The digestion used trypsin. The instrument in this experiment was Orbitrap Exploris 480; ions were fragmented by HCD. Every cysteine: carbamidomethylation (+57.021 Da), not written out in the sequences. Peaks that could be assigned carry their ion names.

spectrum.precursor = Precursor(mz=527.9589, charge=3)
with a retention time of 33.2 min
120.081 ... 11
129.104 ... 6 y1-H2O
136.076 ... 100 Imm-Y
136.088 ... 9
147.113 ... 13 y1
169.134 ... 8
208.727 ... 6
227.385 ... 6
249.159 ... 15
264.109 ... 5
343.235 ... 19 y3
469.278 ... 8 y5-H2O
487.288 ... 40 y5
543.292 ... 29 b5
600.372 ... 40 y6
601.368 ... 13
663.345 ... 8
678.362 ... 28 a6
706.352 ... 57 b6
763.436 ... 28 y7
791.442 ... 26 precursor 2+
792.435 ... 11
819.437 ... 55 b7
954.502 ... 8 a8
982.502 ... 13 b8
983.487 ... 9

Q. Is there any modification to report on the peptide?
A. None to report.

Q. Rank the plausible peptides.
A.
1. RLESGYLYLGSPVK (99%)